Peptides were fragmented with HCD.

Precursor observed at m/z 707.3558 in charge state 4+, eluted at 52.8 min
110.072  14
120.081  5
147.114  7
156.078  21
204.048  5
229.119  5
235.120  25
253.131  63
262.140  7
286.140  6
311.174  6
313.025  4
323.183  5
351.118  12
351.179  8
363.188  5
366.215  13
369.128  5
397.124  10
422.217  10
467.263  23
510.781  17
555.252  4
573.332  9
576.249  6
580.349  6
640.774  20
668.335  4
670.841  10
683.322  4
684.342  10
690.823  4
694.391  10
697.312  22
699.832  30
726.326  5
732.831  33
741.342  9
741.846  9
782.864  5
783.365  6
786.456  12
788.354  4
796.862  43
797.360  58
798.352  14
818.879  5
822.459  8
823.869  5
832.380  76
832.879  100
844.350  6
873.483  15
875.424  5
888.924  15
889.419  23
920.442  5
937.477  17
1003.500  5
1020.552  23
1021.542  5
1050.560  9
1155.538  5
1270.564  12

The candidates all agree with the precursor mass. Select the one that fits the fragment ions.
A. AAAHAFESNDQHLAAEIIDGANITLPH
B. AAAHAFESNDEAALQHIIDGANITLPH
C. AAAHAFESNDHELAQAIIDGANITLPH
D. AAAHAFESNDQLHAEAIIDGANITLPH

Candidate C.

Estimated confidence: 0.99
Interpreted peaks:
b16++ iso1	832.879
b16++	832.380
y2	253.131
b15++ iso1	797.360
b15++	796.862
b14++	732.831
y2-H2O	235.120
y4	467.263
b17++ iso1	889.419
b13++	697.312
y1	156.078
b12++	640.774
y9	937.477
b17++	888.924
imm. H	110.072
y3	366.215
b5	422.217
y6	694.391
y10	1050.560
b4	351.179
y5	580.349
IDG internal	286.140
b11++	576.249
ID internal	229.119
b16-NH3++	823.869
a4	323.183
imm. F	120.081
b15-NH3++	788.354
b16+++	555.252